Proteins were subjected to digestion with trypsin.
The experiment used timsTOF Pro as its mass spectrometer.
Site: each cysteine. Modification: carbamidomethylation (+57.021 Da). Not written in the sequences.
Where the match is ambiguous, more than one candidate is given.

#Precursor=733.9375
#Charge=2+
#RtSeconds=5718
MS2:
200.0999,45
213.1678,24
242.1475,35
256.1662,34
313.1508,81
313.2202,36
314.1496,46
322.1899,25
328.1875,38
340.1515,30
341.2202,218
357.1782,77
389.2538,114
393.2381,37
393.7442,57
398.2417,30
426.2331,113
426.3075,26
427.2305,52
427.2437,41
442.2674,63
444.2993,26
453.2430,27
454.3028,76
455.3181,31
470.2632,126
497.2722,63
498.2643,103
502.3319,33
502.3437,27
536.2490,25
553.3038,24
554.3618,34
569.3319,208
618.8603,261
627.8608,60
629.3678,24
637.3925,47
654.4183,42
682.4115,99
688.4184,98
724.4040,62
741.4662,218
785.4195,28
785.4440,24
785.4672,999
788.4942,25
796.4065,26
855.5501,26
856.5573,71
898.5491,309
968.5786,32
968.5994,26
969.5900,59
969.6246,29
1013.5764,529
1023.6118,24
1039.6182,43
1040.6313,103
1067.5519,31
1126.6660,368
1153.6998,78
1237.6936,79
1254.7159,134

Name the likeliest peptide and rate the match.
VLQLDLPWLTLR (confidence 0.99)

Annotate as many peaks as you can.
* 785.4672 = y6
* 1013.5764 = y8
* 1126.6660 = y9
* 898.5491 = y7
* 618.8603 = y10-H2O(2+)
* 341.2202 = b3
* 569.3319 = b5
* 1254.7159 = y10
* 470.2632 = int. LQLD
* 389.2538 = y3
* 682.4115 = b6
* 688.4184 = y5
* 1237.6936 = y10-NH3
* 357.1782 = int. QLD
* 454.3028 = b4
* 627.8608 = y10(2+)
* 654.4183 = a6
* 393.2381 = y6(2+)
* 313.2202 = a3
* 502.3319 = y4
* 426.3075 = a4

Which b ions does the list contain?
b3, b4, b5 and b6.